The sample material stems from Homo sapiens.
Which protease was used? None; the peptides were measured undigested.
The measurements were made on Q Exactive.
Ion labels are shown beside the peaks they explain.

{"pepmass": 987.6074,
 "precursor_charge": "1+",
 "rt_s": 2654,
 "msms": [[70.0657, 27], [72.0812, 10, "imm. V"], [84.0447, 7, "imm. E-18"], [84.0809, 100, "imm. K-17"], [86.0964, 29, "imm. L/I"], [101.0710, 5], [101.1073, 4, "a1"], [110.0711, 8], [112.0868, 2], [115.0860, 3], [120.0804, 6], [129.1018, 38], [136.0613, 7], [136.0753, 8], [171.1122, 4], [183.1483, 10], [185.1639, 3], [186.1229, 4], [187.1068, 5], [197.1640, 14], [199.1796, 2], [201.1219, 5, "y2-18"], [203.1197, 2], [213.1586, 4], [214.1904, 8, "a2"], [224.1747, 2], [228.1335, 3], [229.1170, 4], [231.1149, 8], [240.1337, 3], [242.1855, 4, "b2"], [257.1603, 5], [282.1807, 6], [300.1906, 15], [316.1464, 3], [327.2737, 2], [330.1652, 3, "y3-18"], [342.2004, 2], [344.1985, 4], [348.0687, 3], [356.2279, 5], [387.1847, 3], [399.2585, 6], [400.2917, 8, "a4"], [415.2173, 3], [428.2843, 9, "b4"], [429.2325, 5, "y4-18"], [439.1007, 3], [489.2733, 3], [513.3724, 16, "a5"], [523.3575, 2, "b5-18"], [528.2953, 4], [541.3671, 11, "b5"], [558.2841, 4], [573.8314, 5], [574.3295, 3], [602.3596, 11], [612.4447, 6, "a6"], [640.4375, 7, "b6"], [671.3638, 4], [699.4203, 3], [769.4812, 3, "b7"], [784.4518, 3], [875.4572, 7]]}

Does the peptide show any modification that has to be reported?
Negative.

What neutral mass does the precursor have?
986.600 Da, found by subtracting 1.00728 from the m/z and multiplying the difference by 1.

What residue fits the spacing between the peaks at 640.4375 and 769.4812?
The gap equals 129.0437 and corresponds to glutamate (E), which has a residue mass of 129.0426.

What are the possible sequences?
1) KISVIVETV (99%)